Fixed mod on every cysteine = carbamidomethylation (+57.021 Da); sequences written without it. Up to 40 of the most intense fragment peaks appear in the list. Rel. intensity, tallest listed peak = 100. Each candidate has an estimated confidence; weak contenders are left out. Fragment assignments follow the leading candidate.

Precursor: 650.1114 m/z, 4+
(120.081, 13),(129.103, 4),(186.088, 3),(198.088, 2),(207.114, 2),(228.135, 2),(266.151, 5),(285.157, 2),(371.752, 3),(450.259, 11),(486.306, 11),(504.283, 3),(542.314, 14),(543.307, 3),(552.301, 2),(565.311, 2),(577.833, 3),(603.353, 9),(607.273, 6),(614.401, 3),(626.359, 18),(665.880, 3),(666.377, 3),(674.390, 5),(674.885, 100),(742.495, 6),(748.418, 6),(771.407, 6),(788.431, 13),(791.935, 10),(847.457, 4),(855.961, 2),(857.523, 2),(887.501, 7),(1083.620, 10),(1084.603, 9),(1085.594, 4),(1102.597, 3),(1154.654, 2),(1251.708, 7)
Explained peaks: y4 486.306, y5 +K 614.401, y6 +K 742.495, y6++ 371.752, y7 +D 857.523, y9 +PE 1083.620, y9++ 542.314, y10 +A 1154.654, y10++ 577.833, y11 +P 1251.708, y11++ 626.359, y12++ +P 674.885, y12+++ 450.259, y13++ +F 748.418, y14++ +S 791.935, y15++ +Q 855.961, b4 504.283, b5 +V 603.353, b6 +A 674.390, b7 +N 788.431, b8 +V 887.501, b10 +QS 1102.597, y12-H2O++ 665.880, y12-NH3++ 666.377, y15-NH3++ 847.457, b7-NH3 771.407, internal AN 186.088, internal VQ 228.135, internal PPA 266.151, internal VAN 285.157, internal PPAPED 607.273, immonium F 120.081
Assignment: KDLFVANVQSFPPAPEDKKPLTR (confidence 0.99)
Modifications: none
Theoretical neutral mass: 2596.4013 Da
Precursor error: +5.8 ppm
Matched intensity: 91%
Species: Homo sapiens
Neutral mass: 2596.416 Da
Stretches of unproven order: K1-F4, P15-E16, P20-R23

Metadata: Sample: Homo sapiens. Digestion: trypsin. The method of fragmentation was HCD.